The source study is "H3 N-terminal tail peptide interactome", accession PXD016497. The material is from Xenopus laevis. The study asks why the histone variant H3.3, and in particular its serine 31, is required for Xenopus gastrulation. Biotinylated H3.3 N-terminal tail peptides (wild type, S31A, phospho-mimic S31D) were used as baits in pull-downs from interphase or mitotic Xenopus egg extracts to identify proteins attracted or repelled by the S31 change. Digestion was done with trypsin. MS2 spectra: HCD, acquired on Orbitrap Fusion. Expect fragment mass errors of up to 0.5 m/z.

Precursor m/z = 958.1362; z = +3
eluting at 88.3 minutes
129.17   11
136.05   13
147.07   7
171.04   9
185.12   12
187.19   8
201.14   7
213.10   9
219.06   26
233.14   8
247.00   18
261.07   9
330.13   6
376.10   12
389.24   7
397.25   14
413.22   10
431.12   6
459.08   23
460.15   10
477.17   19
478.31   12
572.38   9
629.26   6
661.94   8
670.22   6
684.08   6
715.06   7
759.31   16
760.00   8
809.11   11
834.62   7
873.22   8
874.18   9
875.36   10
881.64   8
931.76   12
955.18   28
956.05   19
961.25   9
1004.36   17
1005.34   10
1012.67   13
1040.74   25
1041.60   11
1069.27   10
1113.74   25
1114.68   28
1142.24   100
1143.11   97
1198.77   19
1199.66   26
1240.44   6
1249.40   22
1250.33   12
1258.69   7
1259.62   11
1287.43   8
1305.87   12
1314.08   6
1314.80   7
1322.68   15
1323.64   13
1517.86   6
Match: DMETIGFAVYEVPREFYGQSGVHLK, probability 99%
Calculated mass: 2871.3902 Da | Precursor error: -1.2 ppm | Bonds covered: 12 of 24 | From protein: Calpain-1 catalytic subunit (MGC81785, Q6AX93) | Neutral mass: 2871.387 Da | Stretches of unproven order: D1-M2, F7-A8, Y10-E11, P13-Y17, G18-V22, H23-L24
Matched peaks: 1142.24 y20++, 955.18 y16++, 219.06 a2, 1113.74 y19++, 459.08 b4-H2O, 1249.40 y22++, 1198.77 y21++, 477.17 b4, 247.00 b2, 1004.36 y17++, 759.31 y13++, 397.25 y3, 136.05 immonium Y, 376.10 b3, 129.17 y1-H2O, 809.11 y14++, 413.22 y8++, 460.15 b4-H2O 13C, 147.07 y1, 1314.08 y23++, 1517.86 y13, 670.22 y17+++, 629.26 b6-H2O